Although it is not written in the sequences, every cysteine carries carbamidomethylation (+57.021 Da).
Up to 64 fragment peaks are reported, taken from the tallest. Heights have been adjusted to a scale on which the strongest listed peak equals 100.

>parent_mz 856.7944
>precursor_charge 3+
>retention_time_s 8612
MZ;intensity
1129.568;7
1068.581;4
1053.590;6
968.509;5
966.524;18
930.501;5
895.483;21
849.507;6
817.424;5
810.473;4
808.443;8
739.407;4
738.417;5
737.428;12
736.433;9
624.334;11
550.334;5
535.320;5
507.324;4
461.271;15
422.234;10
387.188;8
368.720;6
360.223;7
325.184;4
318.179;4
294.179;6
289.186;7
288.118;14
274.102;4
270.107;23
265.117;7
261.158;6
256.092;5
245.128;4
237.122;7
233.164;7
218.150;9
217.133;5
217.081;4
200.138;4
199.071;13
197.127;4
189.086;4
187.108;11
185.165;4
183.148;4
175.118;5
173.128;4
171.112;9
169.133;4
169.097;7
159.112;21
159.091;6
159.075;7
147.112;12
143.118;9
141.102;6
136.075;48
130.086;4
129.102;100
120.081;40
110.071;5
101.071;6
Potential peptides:
* SVKPPVQLFGLEGTYASALYSAAAK	85%
Modifications: none
Monoisotopic mass: 2567.3635 Da
Precursor error: -0.8 ppm
Backbone bonds with an ion: 6 of 24
Protein: ATP synthase subunit 5, mitochondrial (DASC09_032150, A0AAV5QLQ5)
Order taken from the database: S1-V2, K3-Q7, L8-S21
Assignments:
  101.071 immonium Q
  120.081 immonium F
  129.102 y1-H2O
  130.086 y1-NH3
  136.075 immonium Y
  147.112 y1
  159.112 a2
  169.097 b2-H2O
  187.108 b2
  200.138 y2-H2O
  218.150 y2
  270.107 internal EGT-H2O
  288.118 internal EGT
  289.186 y3
  294.179 internal PPV
  318.179 internal LFG
  325.184 internal PVQ
  360.223 y4
  368.720 b7²⁺
  535.320 internal PPVQL
  736.433 b7

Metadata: The biological material was derived from Saccharomycopsis capsularis. Conditions of this sample: strain: CBS5638; material: cells; time: 3 days (vegetative growth); medium: YPD agar. The digest was prepared with trypsin. The instrument was Q Exactive, and the fragmentation method was HCD.